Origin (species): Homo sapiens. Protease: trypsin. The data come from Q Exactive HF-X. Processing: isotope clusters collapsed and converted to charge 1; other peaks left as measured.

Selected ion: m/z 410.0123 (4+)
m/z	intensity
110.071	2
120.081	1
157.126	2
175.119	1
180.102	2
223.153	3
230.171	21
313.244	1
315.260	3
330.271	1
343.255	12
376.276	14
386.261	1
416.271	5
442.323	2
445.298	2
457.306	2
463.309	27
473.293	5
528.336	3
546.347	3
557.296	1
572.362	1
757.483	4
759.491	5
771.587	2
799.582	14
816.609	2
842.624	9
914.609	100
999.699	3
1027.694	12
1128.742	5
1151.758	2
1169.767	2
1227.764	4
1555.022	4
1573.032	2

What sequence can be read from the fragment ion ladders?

The 4+ precursor ion, m/z 410.0123, has neutral mass 1636.020 Da.

Beginning at a proton (1.007), read the b ions from the N-terminus:
b1 343.255: +342.248 = L/I with the terminal +229.16
b2 442.323: +99.068 = V
b3 799.582: +357.259 = K(+229.16)
b4 914.609: +115.027 = D
b5 1027.694: +113.085 = L/I
Going from the last b ion to the whole peptide (MH+ minus water): 591.32 = unidentified residues

The steps fix (+229.16)-LVK(+229.16)DL<gap 591.32>, where a mass stands for residues that they leave open. L is written for L/I.

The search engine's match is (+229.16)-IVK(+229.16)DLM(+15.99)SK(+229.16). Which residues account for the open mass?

Gap 591.32 -> M(+15.99)SK(+229.16) (591.325)
The whole peptide comes to 1636.020 Da, against 1636.020 measured.

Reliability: secure
Ions assigned: 914.609: b4+, 463.309: y2+, 230.171: intact tag, 799.582: b3+, 376.276: y1+, 1027.694: b5+, 343.255: b1+, 473.293: int K(+229.16)D, 223.153: y2-H2O++, 546.347: p+++, 999.699: a5+, 315.260: a1+, 771.587: a3+, 445.298: y2-H2O+, 442.323: b2+, 572.362: int VK(+229.16)D